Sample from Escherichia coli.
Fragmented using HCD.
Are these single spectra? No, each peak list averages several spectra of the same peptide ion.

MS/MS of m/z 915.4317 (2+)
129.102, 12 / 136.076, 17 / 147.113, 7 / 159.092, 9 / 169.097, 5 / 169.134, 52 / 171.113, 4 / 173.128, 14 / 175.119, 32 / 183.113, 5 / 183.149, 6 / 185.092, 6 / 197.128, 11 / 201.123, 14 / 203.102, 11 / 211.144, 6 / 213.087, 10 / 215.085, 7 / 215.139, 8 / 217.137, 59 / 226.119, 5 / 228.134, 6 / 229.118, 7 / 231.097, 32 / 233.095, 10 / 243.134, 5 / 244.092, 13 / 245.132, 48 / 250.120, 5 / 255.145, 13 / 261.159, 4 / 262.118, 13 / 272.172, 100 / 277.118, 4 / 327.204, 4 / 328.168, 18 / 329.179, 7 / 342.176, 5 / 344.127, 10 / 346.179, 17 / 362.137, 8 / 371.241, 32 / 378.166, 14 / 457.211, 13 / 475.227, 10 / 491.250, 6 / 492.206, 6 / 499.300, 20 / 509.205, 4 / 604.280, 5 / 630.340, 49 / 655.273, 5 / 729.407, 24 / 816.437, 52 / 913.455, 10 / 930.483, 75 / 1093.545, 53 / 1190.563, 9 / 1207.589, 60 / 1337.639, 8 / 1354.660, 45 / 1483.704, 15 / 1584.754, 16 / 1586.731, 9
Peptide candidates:
1. LMTEF[Deamidated]NYNSVMQVPR	0.99
Modifications: deamidation on F5; Formula: C80H124N20O25S2; Share of listed intensity explained: 75%; Source protein: Large ribosomal subunit protein uL5 (rplE, P62399); Order not shown by the fragments: L1-M2
Peak annotations: 136.08 [immonium Y], 169.13 [int. VP-CO], 175.12 [y1], 197.13 [int. VP], 203.10 [int. TE-CO], 213.09 [int. TE-H2O], 215.09 [int. MT-H2O], 217.14 [a2], 228.13 [int. QV], 231.10 [int. TE], 233.10 [int. MT], 245.13 [b2], 255.15 [y2-NH3], 272.17 [y2], 328.17 [b3-H2O], 344.13 [int. MTE-H2O], 346.18 [b3], 362.14 [int. MTE], 371.24 [y3], 457.21 [b4-H2O], 475.23 [b4], 499.30 [y4], 630.34 [y5], 729.41 [y6], 816.44 [y7], 913.46 [y8-NH3], 930.48 [y8], 1093.55 [y9], 1190.56 [y10-NH3], 1207.59 [y10], 1337.64 [y11-H2O]